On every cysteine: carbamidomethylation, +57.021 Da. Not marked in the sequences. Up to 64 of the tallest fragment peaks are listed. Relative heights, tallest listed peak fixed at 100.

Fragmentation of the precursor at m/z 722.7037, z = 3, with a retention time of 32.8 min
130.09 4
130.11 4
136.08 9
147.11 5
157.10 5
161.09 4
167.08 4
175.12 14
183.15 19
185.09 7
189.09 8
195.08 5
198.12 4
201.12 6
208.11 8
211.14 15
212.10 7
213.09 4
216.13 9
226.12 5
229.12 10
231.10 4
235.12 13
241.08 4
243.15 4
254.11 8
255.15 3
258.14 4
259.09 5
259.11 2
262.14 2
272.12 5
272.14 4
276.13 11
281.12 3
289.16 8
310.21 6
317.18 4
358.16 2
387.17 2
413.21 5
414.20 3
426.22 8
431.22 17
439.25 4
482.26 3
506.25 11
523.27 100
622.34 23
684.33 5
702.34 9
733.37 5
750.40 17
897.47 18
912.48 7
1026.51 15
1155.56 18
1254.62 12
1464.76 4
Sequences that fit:
1) TSKNPSSPIVEEFQVPHNR, 99%
Modifications: none | Precursor neutral mass: 2165.089 Da | Order taken from the database: T1-S2, P5-S7, P8-I9
Peaks accounted for:
130.09 4 none
130.11 4 none
136.08 9 none
147.11 5 none
157.10 5 internal PS-CO
161.09 4 a2
167.08 4 internal PS-H2O
175.12 14 y1
183.15 19 internal PI-CO
185.09 7 internal PS
189.09 8 b2
195.08 5 none
198.12 4 internal SK-H2O
201.12 6 internal VE-CO
208.11 8 none
211.14 15 internal PI
212.10 7 internal NP
213.09 4 none
216.13 9 internal SK
226.12 5 none
229.12 10 internal VE
231.10 4 internal EE-CO
235.12 13 internal PH
241.08 4 internal EE-H2O
243.15 4 internal KN
254.11 8 internal PSS-H2O
255.15 3 none
258.14 4 none
259.09 5 internal EE
259.11 2 none
262.14 2 y4(2+)
272.12 5 internal PSS
272.14 4 y2-NH3
276.13 11 internal FQ
281.12 3 none
289.16 8 y2
310.21 6 internal PIV
317.18 4 b3
358.16 2 internal VEE
387.17 2 none
413.21 5 b4-H2O
414.20 3 b4-NH3
426.22 8 y3
431.22 17 b4
439.25 4 internal PIVE
482.26 3 internal PSSPI
506.25 11 y4-NH3
523.27 100 y4
622.34 23 y5
684.33 5 b7-H2O
702.34 9 b7
733.37 5 y6-NH3
750.40 17 y6
897.47 18 y7
912.48 7 b9
1026.51 15 y8
1155.56 18 y9
1254.62 12 y10
1464.76 4 y12

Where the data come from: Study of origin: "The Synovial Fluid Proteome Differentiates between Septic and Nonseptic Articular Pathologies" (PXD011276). The sample originates from Equus caballus. Sample details: material: synovial fluid; health: osteoarthritis; extract: ProteoMiner low-abundance protein enrichment, on-bead tryptic digest. Proteins were cut into peptides with trypsin. What were the spectra measured on? Q Exactive.